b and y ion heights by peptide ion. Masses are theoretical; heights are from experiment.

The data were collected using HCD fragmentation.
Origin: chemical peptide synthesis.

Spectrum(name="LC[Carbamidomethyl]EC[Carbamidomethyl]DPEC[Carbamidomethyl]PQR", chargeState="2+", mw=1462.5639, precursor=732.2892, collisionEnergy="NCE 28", peaks=[(175.119, 7, "y1"), (274.122, 41, "b2"), (393.682, 5, "y6^2+"), (400.230, 47, "y3"), (403.165, 18, "b3"), (560.261, 20, "y4"), (563.195, 7, "b4"), (595.732, 2, "y9^2+"), (675.747, 18, "y10^2+"), (678.222, 24, "b5"), (786.356, 100, "y6"), (901.383, 23, "y7"), (904.318, 5, "b7"), (1061.414, 40, "y8"), (1064.348, 9, "b8"), (1190.457, 53, "y9")])

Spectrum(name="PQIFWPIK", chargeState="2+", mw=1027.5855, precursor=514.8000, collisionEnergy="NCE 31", peaks=[(147.113, 46, "y1"), (226.119, 99, "b2"), (260.197, 13, "y2"), (339.203, 31, "b3"), (345.702, 1, "y5^2+"), (357.250, 100, "y3"), (466.274, 2, "y7^2+"), (486.271, 20, "b4"), (543.329, 28, "y4"), (672.350, 41, "b5"), (690.397, 39, "y5"), (769.403, 11, "b6"), (803.481, 89, "y6"), (882.487, 6, "b7"), (931.540, 41, "y7")])

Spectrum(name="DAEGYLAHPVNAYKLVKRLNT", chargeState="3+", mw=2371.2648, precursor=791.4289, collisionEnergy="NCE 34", peaks=[(120.066, 1, "y1"), (187.071, 81, "b2"), (234.108, 2, "y2"), (316.114, 21, "b3"), (373.135, 34, "b4"), (422.274, 6, "y7^2+"), (429.193, 2, "b8^2+"), (486.322, 7, "y8^2+"), (503.294, 14, "y4"), (536.199, 17, "b5"), (567.853, 3, "y9^2+"), (584.275, 1, "b11^2+"), (603.372, 3, "y10^2+"), (631.389, 30, "y5"), (649.283, 7, "b6"), (660.393, 12, "y11^2+"), (709.928, 7, "y12^2+"), (720.320, 6, "b7"), (730.457, 41, "y6"), (758.454, 100, "y13^2+"), (821.915, 1, "b15^2+"), (826.983, 29, "y14^2+"), (843.541, 51, "y7"), (857.379, 9, "b8"), (862.502, 18, "y15^2+"), (919.044, 16, "y16^2+"), (971.636, 20, "y8"), (1000.576, 5, "y17^2+"), (1029.086, 13, "y18^2+"), (1053.500, 2, "b10"), (1093.608, 4, "y19^2+"), (1134.699, 10, "y9"), (1167.543, 3, "b11"), (1205.736, 5, "y10"), (1238.580, 4, "b12"), (1319.779, 7, "y11"), (1401.643, 2, "b13"), (1418.848, 3, "y12"), (1515.901, 11, "y13")])

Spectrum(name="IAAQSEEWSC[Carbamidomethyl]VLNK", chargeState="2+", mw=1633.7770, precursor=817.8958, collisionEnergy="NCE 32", peaks=[(147.113, 23, "y1"), (185.128, 100, "b2"), (256.166, 27, "b3"), (261.156, 64, "y2"), (374.240, 72, "y3"), (384.224, 11, "b4"), (471.256, 4, "b5"), (473.308, 19, "y4"), (600.299, 3, "b6"), (633.339, 29, "y5"), (690.317, 3, "y11^2+"), (720.371, 79, "y6"), (725.835, 3, "y12^2+"), (729.341, 5, "b7"), (906.450, 56, "y7"), (915.421, 5, "b8"), (1035.493, 44, "y8"), (1164.535, 35, "y9"), (1251.567, 98, "y10"), (1261.552, 4, "b11"), (1379.626, 16, "y11"), (1450.663, 22, "y12"), (1521.700, 10, "y13")])